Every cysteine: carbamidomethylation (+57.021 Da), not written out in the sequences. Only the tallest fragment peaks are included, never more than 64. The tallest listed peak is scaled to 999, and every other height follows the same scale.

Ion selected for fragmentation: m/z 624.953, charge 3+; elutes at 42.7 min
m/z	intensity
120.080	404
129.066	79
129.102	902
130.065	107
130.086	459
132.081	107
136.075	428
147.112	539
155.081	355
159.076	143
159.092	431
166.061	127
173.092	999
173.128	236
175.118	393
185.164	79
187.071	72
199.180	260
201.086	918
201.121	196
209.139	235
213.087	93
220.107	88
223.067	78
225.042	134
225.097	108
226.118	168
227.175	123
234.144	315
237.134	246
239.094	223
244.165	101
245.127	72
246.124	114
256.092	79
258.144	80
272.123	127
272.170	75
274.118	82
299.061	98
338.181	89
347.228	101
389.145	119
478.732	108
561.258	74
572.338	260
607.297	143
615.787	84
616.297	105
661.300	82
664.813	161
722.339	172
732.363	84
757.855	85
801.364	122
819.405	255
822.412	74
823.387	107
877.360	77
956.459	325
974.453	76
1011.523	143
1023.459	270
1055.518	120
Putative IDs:
  AEASWDSAVHSCPQLSK | 99%
Mods: only the fixed ones
Formula: C79H121N23O28S
Theoretical neutral mass: 1871.8472 Da
From protein: Kinesin family member 13B (Kif13b, A0A286YCV9)
Protein's organism: Mus musculus
Observed mass: 1871.837 Da
Fragment matches: 129.102 -> y1-H2O, 130.086 -> y1-NH3, 147.112 -> y1, 159.076 -> int(AS), 159.092 -> immonium W, 173.092 -> a2, 173.128 -> int(LS-CO), 201.086 -> b2, 201.121 -> int(LS), 209.139 -> int(VH-CO), 225.097 -> int(HS), 226.118 -> int(PQ), 234.144 -> y2, 237.134 -> int(VH), 246.124 -> int(SW-CO), 258.144 -> int(SAV), 272.123 -> b3, 274.118 -> int(SW), 347.228 -> y3, 389.145 -> int(SWD), 478.732 -> y8^2, 572.338 -> y5, 607.297 -> y11^2, 664.813 -> y12^2, 732.363 -> y6, 757.855 -> y13^2, 801.364 -> y14^2, 819.405 -> y7, 956.459 -> y8, 1055.518 -> y9

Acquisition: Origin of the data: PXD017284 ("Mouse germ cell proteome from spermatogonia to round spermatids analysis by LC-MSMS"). Species of origin: Mus musculus. Digestion enzyme: trypsin. Fragmentation: HCD; instrument: Q Exactive HF.